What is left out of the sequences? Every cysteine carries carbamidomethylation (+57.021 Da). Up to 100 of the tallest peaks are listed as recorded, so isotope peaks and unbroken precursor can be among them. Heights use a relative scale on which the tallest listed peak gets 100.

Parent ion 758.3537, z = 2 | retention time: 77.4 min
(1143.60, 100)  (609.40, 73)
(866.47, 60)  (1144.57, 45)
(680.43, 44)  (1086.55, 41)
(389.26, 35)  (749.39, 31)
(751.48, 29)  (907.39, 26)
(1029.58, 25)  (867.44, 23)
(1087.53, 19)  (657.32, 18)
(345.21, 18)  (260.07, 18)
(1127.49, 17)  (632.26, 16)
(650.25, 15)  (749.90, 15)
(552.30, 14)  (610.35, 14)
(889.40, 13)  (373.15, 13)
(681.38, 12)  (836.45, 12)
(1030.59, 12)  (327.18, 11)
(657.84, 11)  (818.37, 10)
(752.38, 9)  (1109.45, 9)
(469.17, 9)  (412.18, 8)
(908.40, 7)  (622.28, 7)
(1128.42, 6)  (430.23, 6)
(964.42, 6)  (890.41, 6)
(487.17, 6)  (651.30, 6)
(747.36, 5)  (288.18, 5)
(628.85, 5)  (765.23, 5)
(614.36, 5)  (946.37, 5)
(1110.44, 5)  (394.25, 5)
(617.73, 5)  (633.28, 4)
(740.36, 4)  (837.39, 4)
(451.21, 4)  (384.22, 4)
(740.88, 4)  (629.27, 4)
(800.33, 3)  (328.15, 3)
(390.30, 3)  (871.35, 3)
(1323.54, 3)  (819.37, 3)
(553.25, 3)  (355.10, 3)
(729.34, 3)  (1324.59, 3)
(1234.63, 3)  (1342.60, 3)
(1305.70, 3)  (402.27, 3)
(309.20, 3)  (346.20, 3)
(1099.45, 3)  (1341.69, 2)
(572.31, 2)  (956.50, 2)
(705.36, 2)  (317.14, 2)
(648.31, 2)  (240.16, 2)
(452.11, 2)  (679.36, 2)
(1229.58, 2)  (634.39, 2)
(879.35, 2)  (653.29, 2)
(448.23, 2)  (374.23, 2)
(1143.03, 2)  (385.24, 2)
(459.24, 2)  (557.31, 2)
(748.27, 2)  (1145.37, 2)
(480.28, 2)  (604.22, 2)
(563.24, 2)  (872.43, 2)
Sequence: SDGLGGYDAAGYTIR, 0.99
PTMs: none
Molecular formula: C65H98N18O24
Intensity explained: 87%
Bonds covered: 13 of 14
Protein's organism: Prymnesium parvum
Neutral mass: 1514.693 Da
Order not shown by the fragments: S1-D2
Peak assignments:
260.07  b3
288.18  y2
345.21  a4
355.10  b4-H2O
373.15  b4
374.23  b4 M+1
389.26  y3
390.30  y3 M+1
402.27  a5
412.18  b5-H2O
430.23  b5
469.17  b6-H2O
487.17  b6
552.30  y4
553.25  y4 M+1
572.31  y11++
609.40  y5
610.35  y5 M+1
622.28  a7
628.85  y12++
632.26  b7-H2O
633.28  b7-H2O M+1
650.25  b7
651.30  b7 M+1
657.32  y13++
680.43  y6
681.38  y6 M+1
747.36  b8-H2O
749.39  prec-H2O++
751.48  y7
752.38  y7 M+1
765.23  b8
818.37  b9-H2O
819.37  b9-H2O M+1
836.45  b9
837.39  b9 M+1
866.47  y8
867.44  y8 M+1
889.40  b10-H2O
890.41  b10-H2O M+1
907.39  b10
908.40  b10 M+1
946.37  b11-H2O
964.42  b11
1029.58  y9
1030.59  y9 M+1
1086.55  y10
1087.53  y10 M+1
1099.45  a12
1109.45  b12-H2O
1110.44  b12-H2O M+1
1127.49  b12
1128.42  b12 M+1
1143.60  y11
1144.57  y11 M+1
1323.54  b14-H2O
1324.59  b14-H2O M+1
1341.69  b14

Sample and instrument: Species of origin: Prymnesium parvum. Protein digestion was performed with trypsin. Precursors were fragmented using CID; instrument: Orbitrap Fusion. Fragments were measured at unit resolution, so match them within 0.5 m/z.